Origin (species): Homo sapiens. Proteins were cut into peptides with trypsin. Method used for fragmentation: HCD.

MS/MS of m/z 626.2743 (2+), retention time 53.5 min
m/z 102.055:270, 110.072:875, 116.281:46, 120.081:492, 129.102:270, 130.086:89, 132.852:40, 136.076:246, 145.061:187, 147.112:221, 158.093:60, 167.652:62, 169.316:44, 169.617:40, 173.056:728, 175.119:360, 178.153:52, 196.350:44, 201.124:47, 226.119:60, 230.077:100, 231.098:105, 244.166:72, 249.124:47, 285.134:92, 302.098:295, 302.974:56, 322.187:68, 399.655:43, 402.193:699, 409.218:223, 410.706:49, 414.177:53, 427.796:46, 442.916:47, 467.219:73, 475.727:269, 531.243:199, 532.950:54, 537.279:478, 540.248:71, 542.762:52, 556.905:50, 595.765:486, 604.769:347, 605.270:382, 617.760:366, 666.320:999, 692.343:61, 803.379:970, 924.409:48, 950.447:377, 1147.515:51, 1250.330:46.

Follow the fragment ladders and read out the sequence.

Precursor m/z = 626.2743, charge = 2+, neutral mass = 1250.534 Da.

From a start of water plus a proton (19.018), the y ions read from the C-terminal end:
y1 175.119: +156.101 = R
y2 322.187: +147.068 = F
y3 409.218: +87.031 = S
y4 537.279: +128.061 = Q
y5 666.320: +129.041 = E
y6 803.379: +137.059 = H
y7 950.447: +147.068 = F
Gap from the last y ion to MH+: 301.09 = a gap that could be D + W

The b-ion series, read from the N-terminus, with a start of 1.007 (one proton):
b ion 173.056: +172.049 = a gap that could be D + G
b ion 302.098: +129.042 = E

That gives <172.049>EFHEQSFR; these steps do not settle the rest.

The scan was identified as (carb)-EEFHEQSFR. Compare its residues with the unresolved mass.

The gap of 172.049 is (carb)-E, calculated 172.048.
Peptide mass: 1250.532 Da (calculated).

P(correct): 99%
Fragment annotation: E immonium at 102.055; H immonium at 110.072; F immonium at 120.081; a1 at 145.061; y1-NH3 at 158.093; b1 at 173.056; y1 at 175.119; FH internal at 285.134; b2 at 302.098; y2 at 322.187; y6^2 at 402.193; y3 at 409.218; EFH internal at 414.177; y7-NH3^2 at 467.219; y7^2 at 475.727; y8-H2O^2 at 531.243; y4 at 537.279; y8^2 at 540.248; p-NH3^2 at 617.760; y5 at 666.320; y6 at 803.379; y7 at 950.447